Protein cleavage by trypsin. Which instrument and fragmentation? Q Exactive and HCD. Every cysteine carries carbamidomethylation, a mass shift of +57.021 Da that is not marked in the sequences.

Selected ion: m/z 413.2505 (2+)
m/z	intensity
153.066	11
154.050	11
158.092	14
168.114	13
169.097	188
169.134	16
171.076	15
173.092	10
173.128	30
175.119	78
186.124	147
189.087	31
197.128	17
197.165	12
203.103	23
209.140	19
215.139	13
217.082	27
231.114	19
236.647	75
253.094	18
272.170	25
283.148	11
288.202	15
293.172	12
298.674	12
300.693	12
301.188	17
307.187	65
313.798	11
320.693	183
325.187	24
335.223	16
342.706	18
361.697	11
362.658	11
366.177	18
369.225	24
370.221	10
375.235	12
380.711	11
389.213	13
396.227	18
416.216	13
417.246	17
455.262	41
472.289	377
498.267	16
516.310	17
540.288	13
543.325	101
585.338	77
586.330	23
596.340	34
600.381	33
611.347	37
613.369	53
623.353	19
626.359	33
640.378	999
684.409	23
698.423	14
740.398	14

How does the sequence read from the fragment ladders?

The 2+ precursor at m/z 413.2505 corresponds to a neutral mass of 824.486 Da.

The y-ion series, read from the C-terminus, with a start of 19.018 (water plus a proton):
y1 175.119: +156.101 = R
y2 288.202: +113.083 = L/I
y3 375.235: +87.033 = S
y4 472.289: +97.054 = P
y5 543.325: +71.036 = A
y6 640.378: +97.053 = P
Mass difference, last y ion to MH+: 185.12 = a gap consistent with G + K

Partial sequence: [185.12]PAPSLR. L stands for leucine or isoleucine, which have the same mass.

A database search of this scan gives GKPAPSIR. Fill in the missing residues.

185.12 = GK (calculated 185.116)
Its calculated mass is 824.487 Da, and the precursor gives 824.486.

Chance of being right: 0.99
Annotated peaks: 640.38 [y6], 472.29 [y4], 169.10 [b2-NH3], 320.69 [y6^2+], 186.12 [b2], 543.33 [y5], 175.12 [y1], 236.65 [y4^2+], 455.26 [y4-NH3], 623.35 [y6-NH3], 288.20 [y2], 158.09 [y1-NH3], 168.11 [b2-H2O], 375.24 [y3]